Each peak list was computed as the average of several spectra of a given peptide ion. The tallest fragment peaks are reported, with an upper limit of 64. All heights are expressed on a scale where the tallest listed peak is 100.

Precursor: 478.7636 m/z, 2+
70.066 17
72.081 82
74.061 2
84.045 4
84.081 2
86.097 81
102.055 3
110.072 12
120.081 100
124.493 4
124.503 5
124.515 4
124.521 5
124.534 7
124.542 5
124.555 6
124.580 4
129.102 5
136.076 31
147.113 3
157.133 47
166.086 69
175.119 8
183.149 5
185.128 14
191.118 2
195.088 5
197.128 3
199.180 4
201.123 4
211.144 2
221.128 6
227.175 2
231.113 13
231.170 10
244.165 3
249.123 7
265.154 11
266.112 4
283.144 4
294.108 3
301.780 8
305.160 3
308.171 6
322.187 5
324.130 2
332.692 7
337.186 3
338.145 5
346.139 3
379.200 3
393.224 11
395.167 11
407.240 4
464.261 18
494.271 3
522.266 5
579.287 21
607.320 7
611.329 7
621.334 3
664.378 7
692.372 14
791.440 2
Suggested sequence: ALAEHGIVF [0.95]
Molecular formula: C45H69N11O12; Monoisotopic mass: 955.5127 Da; Matched intensity: 66%; Backbone bonds with an ion: 5 of 8
Fragment ions:
70.066 17 unknown
72.081 82 imm V
74.061 2 unknown
84.045 4 imm E-H2O
84.081 2 unknown
86.097 81 imm L/I
102.055 3 imm E
110.072 12 imm H
120.081 100 imm F
124.493 4 unknown
124.503 5 unknown
124.515 4 unknown
124.521 5 unknown
124.534 7 unknown
124.542 5 unknown
124.555 6 unknown
124.580 4 unknown
129.102 5 unknown
136.076 31 unknown
147.113 3 unknown
157.133 47 a2
166.086 69 y1
175.119 8 unknown
183.149 5 unknown
185.128 14 b2
191.118 2 unknown
195.088 5 internal-HG
197.128 3 unknown
199.180 4 unknown
201.123 4 unknown
211.144 2 unknown
221.128 6 unknown
227.175 2 unknown
231.113 13 unknown
231.170 10 unknown
244.165 3 unknown
249.123 7 unknown
265.154 11 y2
266.112 4 unknown
283.144 4 unknown
294.108 3 unknown
301.780 8 unknown
305.160 3 unknown
308.171 6 internal-HGI
322.187 5 unknown
324.130 2 internal-EHG
332.692 7 unknown
337.186 3 unknown
338.145 5 internal-AEH
346.139 3 unknown
379.200 3 unknown
393.224 11 unknown
395.167 11 internal-AEHG
407.240 4 internal-HGIV
464.261 18 unknown
494.271 3 a5
522.266 5 b5
579.287 21 b6
607.320 7 unknown
611.329 7 unknown
621.334 3 unknown
664.378 7 a7
692.372 14 b7
791.440 2 b8

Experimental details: The sample was taken from Escherichia coli. Dissociation method: HCD.